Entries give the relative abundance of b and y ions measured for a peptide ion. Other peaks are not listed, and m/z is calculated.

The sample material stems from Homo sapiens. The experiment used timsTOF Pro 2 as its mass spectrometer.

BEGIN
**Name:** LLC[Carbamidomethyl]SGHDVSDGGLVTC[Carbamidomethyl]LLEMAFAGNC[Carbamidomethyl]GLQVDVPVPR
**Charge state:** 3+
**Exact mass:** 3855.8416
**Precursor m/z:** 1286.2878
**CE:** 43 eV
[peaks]
mz 272.172 abund 283 = y2
mz 468.293 abund 1000 = y4
mz 567.361 abund 315 = y5
mz 682.388 abund 120 = y6
mz 781.457 abund 283 = y7
mz 850.433 abund 315 = y16 2+
mz 882.414 abund 293 = b8
mz 909.515 abund 109 = y8
mz 1013.982 abund 152 = b19 2+
mz 1079.502 abund 435 = b20 2+
mz 1079.621 abund 402 = y10
mz 1115.021 abund 120 = b21 2+
mz 1188.555 abund 424 = b22 2+
mz 1224.074 abund 620 = b23 2+
mz 1224.098 abund 120 = y22 2+
mz 1239.651 abund 130 = y11
mz 1309.606 abund 533 = b25 2+
mz 1353.694 abund 500 = y12
mz 1389.621 abund 478 = b26 2+
mz 1410.716 abund 120 = y13
mz 1474.674 abund 467 = b28 2+
mz 1481.753 abund 239 = y14
mz 1588.238 abund 804 = b30 2+
mz 1695.285 abund 630 = b32 2+
END

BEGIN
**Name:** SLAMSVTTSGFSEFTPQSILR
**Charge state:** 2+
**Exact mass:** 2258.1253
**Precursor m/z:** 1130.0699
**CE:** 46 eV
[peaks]
mz 272.160 abund 159 = b3
mz 401.287 abund 681 = y3
mz 403.201 abund 290 = b4
mz 488.319 abund 304 = y4
mz 490.233 abund 667 = b5
mz 589.301 abund 1000 = b6
mz 690.349 abund 333 = b7
mz 713.430 abund 870 = y6
mz 791.397 abund 565 = b8
mz 814.478 abund 174 = y7
mz 961.547 abund 609 = y8
mz 1082.519 abund 551 = b11
mz 1090.589 abund 377 = y9
mz 1169.551 abund 391 = b12
mz 1177.621 abund 884 = y10
mz 1324.690 abund 435 = y11
mz 1381.711 abund 145 = y12
mz 1445.662 abund 464 = b14
mz 1468.743 abund 145 = y13
mz 1569.791 abund 145 = y14
mz 1670.838 abund 348 = y15
END

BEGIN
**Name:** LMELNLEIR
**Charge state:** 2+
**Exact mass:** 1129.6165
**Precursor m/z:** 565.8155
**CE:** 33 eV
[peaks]
mz 374.174 abund 217 = b3
mz 530.330 abund 1000 = y4
mz 644.373 abund 907 = y5
mz 757.457 abund 289 = y6
mz 886.499 abund 371 = y7
mz 1017.540 abund 268 = y8
END

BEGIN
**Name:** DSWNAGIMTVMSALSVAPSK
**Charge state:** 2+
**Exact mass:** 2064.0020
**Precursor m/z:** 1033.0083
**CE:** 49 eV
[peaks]
mz 234.145 abund 97 = y2
mz 331.198 abund 1000 = y3
mz 389.146 abund 149 = b3
mz 402.235 abund 591 = y4
mz 501.303 abund 112 = y5
mz 503.188 abund 178 = b4
mz 574.226 abund 591 = b5
mz 588.335 abund 234 = y6
mz 631.247 abund 37 = b6
mz 701.419 abund 230 = y7
mz 744.331 abund 37 = b7
mz 772.456 abund 216 = y8
mz 859.488 abund 186 = y9
mz 875.372 abund 86 = b8
mz 976.419 abund 41 = b9
mz 990.529 abund 424 = y10
mz 1075.488 abund 37 = b10
mz 1089.597 abund 234 = y11
mz 1190.645 abund 461 = y12
mz 1206.528 abund 93 = b11
mz 1321.685 abund 290 = y13
mz 1434.770 abund 100 = y14
mz 1491.791 abund 286 = y15
mz 1562.828 abund 275 = y16
mz 1676.871 abund 93 = y17
END

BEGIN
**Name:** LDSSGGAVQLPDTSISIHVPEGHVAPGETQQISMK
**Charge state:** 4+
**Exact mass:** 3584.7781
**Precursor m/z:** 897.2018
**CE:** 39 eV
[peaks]
mz 316.150 abund 549 = b3
mz 460.204 abund 108 = b5
mz 517.225 abund 207 = b6
mz 559.779 abund 1000 = y10 2+
mz 588.262 abund 279 = b7
mz 595.298 abund 189 = y11 2+
mz 687.331 abund 459 = b8
mz 741.872 abund 207 = y14 2+
mz 815.389 abund 532 = b9
mz 835.434 abund 315 = y7
mz 854.920 abund 99 = y16 2+
mz 904.454 abund 99 = y17 2+
mz 928.473 abund 441 = b10
mz 939.484 abund 532 = b19 2+
mz 972.983 abund 478 = y18 2+
mz 1025.526 abund 243 = b11
mz 1052.531 abund 378 = b21 2+
mz 1073.042 abund 252 = y20 2+
mz 1081.042 abund 99 = b22 2+
mz 1118.551 abund 991 = y10
mz 1129.583 abund 117 = y21 2+
mz 1173.099 abund 90 = y22 2+
mz 1189.588 abund 333 = y11
mz 1223.623 abund 423 = y23 2+
mz 1329.663 abund 333 = y25 2+
mz 1386.205 abund 261 = y26 2+
mz 1450.234 abund 252 = y27 2+
mz 1499.769 abund 514 = y28 2+
END

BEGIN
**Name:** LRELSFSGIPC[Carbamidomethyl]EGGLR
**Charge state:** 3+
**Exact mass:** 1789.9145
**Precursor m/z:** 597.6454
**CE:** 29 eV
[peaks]
mz 394.690 abund 615 = y7 2+
mz 402.246 abund 785 = y4
mz 417.229 abund 431 = b7 2+
mz 531.289 abund 631 = y5
mz 691.319 abund 584 = y6
mz 746.420 abund 877 = b6
mz 788.372 abund 1000 = y7
mz 833.452 abund 338 = b7
mz 890.473 abund 154 = b8
mz 1003.557 abund 338 = b9
END

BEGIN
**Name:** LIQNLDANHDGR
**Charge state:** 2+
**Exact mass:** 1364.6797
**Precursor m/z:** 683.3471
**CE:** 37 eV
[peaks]
mz 227.175 abund 409 = b2
mz 232.140 abund 380 = y2
mz 347.167 abund 285 = y3
mz 355.234 abund 649 = b3
mz 469.277 abund 88 = b4
mz 484.226 abund 438 = y4
mz 582.361 abund 328 = b5
mz 598.269 abund 643 = y5
mz 669.306 abund 876 = y6
mz 768.425 abund 212 = b7
mz 784.333 abund 708 = y7
mz 897.417 abund 380 = y8
mz 1011.460 abund 1000 = y9
mz 1139.519 abund 431 = y10
mz 1191.575 abund 307 = b11
mz 1252.603 abund 95 = y11
END